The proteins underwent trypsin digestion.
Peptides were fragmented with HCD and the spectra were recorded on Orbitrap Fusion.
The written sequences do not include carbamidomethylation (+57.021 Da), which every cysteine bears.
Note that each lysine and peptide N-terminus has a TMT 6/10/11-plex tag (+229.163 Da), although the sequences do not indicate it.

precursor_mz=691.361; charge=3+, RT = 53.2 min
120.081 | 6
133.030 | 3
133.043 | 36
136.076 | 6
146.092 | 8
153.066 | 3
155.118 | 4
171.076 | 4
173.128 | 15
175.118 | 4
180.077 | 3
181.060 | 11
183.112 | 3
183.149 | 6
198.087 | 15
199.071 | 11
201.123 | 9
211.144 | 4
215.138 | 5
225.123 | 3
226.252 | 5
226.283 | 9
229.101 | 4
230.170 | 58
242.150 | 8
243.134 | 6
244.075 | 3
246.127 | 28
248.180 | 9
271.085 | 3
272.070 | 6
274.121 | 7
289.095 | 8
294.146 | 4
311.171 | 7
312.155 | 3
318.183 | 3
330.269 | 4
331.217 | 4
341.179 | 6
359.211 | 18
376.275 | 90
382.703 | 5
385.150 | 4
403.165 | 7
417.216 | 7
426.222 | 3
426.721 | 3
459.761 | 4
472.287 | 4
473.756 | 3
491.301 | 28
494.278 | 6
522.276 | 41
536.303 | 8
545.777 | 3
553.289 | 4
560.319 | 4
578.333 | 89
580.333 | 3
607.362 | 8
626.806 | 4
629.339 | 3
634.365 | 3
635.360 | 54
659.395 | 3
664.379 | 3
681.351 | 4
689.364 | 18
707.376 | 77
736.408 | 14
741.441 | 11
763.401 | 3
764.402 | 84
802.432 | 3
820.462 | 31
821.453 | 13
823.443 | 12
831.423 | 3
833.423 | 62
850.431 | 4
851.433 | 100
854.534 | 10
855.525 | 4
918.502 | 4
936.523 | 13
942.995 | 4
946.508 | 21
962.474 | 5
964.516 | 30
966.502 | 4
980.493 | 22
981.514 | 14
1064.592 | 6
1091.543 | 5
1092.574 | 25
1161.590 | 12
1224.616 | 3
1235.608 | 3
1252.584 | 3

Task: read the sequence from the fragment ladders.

A neutral mass of 2071.061 Da follows from the precursor at m/z 691.361 with charge 3+.

Starting from water plus a proton (19.018), the y series reads from the C-terminus:
y1 376.275: +357.257 = K(+229.16)
y2 491.301: +115.026 = D
y3 578.333: +87.032 = S
y4 707.376: +129.043 = E
y5 820.462: +113.086 = L/I
y6 980.493: +160.031 = C(+57.02)
Last y -> MH+ (whole peptide): 1091.58 = a gap (residues unknown)

b ladder as read from the N-terminus, with a proton (1.007) as the base:
b1 359.211: +358.204 = E with the terminal +229.16
b2 522.276: +163.065 = Y
b3 635.360: +113.084 = L/I
b4 764.402: +129.042 = E
b5 851.433: +87.031 = S
b6 964.516: +113.083 = L/I
b7 1092.574: +128.058 = Q

EYLESLQCLESDK matches; calculated mass 2071.055 Da. Caveat: nothing in these steps tells L from I.

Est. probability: 0.99
Identified fragments:
* 376.275 = y1+
* 491.301 = y2+
* 578.333 = y3+
* 707.376 = y4+
* 820.462 = y5+
* 980.493 = y6+
* 359.211 = b1+
* 522.276 = b2+
* 635.360 = b3+
* 764.402 = b4+
* 851.433 = b5+
* 964.516 = b6+
* 1092.574 = b7+
* 560.319 = y3-H2O+
* 689.364 = y4-H2O+
* 962.474 = y6-H2O+
* 545.777 = y7-H2O++
* 833.423 = b5-H2O+
* 946.508 = b6-H2O+
* 331.217 = a1+
* 494.278 = a2+
* 607.362 = a3+
* 736.408 = a4+
* 823.443 = a5+
* 936.523 = a6+
* 173.128 = int(SL-CO)
* 183.112 = int(SL-H2O)
* 201.123 = int(SL)
* 215.138 = int(LE-CO)
* 225.123 = int(LE-H2O)
* 242.150 = int(LQ)
* 243.134 = int(LE)
* 246.127 = int(CL-CO)
* 274.121 = int(CL)
* 289.095 = int(QC)
* 385.150 = int(CLE-H2O)
* 403.165 = int(CLE)
* 133.043 = immonium C(cam)
* 136.076 = immonium Y
* 230.170 = tag ion